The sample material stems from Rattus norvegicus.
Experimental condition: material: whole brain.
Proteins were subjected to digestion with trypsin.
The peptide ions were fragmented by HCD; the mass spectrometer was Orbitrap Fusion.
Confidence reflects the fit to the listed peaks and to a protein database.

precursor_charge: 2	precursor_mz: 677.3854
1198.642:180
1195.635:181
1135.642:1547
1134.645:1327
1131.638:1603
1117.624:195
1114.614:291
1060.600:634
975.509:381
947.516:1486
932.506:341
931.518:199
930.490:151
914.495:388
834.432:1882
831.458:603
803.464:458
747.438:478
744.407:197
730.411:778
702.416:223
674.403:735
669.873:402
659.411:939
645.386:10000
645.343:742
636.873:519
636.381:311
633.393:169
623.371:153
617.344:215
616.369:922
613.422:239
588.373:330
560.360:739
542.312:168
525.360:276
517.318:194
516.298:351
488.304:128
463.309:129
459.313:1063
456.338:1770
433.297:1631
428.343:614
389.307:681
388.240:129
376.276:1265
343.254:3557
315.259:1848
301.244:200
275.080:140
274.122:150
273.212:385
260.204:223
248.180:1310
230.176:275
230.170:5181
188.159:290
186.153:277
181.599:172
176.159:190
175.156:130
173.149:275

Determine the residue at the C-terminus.
Lysine, symbol K.

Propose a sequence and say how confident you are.
[TMT6plex]-LIC[Carbamidomethyl]NTM[Oxidation]K[TMT6plex]
Chance of being right: 98%
Other possibilities: none found

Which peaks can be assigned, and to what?
intact tag at 230.17, a1 at 315.26, b1 at 343.25, y1 at 376.28, a2 at 428.34, b2 at 456.34, y2-CH4SO at 459.31, y3-CH4SO at 560.36, a3 at 588.37, b3 at 616.37, parent-CH4SO 2+ at 645.39, y4-CH4SO at 674.40, a4 at 702.42, b4 at 730.41, a5 at 803.46, b5 at 831.46, y5-CH4SO at 834.43, b6-CH4SO at 914.50, y6-CH4SO at 947.52